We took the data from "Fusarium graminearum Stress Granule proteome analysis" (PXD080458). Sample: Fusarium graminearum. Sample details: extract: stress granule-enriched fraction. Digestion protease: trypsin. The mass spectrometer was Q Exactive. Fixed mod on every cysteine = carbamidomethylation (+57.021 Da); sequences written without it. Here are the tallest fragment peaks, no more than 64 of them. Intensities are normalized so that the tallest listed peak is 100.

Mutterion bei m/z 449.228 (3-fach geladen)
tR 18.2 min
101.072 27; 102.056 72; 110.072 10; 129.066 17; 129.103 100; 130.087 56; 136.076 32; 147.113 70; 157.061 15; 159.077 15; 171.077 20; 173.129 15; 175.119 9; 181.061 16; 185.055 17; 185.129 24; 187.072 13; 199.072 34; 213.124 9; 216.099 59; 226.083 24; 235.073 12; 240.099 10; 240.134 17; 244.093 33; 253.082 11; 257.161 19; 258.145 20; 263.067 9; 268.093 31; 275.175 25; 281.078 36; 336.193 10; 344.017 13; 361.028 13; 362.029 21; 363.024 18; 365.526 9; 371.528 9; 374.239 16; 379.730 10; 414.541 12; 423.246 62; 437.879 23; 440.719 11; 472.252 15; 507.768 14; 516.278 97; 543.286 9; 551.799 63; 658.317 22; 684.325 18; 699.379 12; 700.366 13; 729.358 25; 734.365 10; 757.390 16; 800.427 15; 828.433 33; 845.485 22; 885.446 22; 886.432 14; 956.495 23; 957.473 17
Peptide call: NEAGESLRDVQK, probability 99%
Chemical formula: C54H92N18O22
Bonds covered: 7 of 11
Protein: ATP synthase mitochondrial F1 complex assembly factor 2 (FUG_LOCUS251763, A0A2H3H1P3)
Location: 210-221
Species: Gibberella zeae
Precursor neutral mass: 1344.662 Da
Assigned peaks:
ion	m/z
y1	147.113
y2	275.175
y3	374.239
y6 2+	379.730
y7	845.485
y7 2+	423.246
y9 2+	516.278
y10 2+	551.799
b2	244.093
y1-H2O	129.103
y1-NH3	130.087
y2-H2O	257.161
y2-NH3	258.145
y9-NH3 2+	507.768
y10-NH3 2+	543.286
b2-H2O	226.083
a2	216.099
internal SLRD	472.252
immonium Q	101.072
immonium E	102.056